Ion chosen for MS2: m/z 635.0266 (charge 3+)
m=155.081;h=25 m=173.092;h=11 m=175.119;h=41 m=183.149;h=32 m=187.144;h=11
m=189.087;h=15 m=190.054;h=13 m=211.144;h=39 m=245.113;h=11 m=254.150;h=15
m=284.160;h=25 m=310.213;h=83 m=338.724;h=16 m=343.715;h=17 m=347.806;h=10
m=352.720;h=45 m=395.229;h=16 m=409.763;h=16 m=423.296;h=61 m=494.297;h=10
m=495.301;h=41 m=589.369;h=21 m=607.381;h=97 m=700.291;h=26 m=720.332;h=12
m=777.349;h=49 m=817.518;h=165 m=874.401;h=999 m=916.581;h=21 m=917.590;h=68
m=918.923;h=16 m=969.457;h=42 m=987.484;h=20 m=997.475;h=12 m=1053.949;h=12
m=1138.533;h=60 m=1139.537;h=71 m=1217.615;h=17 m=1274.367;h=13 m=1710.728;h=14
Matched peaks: 175.119 y1, 720.332 y6, 777.349 y7, 874.401 y8, 987.484 y9, 211.144 b2, 310.213 b3, 423.296 b4, 607.381 b6, 817.518 b8, 916.581 b9, 589.369 b6-H2O, 183.149 a2, 155.081 internal PG, 395.229 internal LPSP, 494.297 internal PSPLV
Suggested sequence: PLVLPSPLVIPGSNSQER (prob. 0.99)
Mods: none
Formula: C85H143N23O26
Calculated mass: 1902.0575 Da
Backbone bonds with an ion: 10 of 17
Source protein: Serine/threonine-protein phosphatase 1 regulatory subunit 10 (Ppp1r10, Q80W00)
Location: 466-483
Protein's organism: Mus musculus
Precursor neutral mass: 1902.058 Da
Order not shown by the fragments: P1-L2, P5-S6, P7-L8, S13-E17

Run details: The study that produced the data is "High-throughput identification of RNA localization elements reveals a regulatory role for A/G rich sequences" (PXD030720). The sample under study is from Mus musculus. Experimental condition: material: RNA pull-down eluate from differentiated neuronal cell lysate; extract: desthiobiotinylated RNA affinity purification. Protein cleavage by trypsin. These spectra were measured on Q Exactive HF. Peaks come from MaxQuant's processed lists, in which most multiply charged fragments are given as 1+.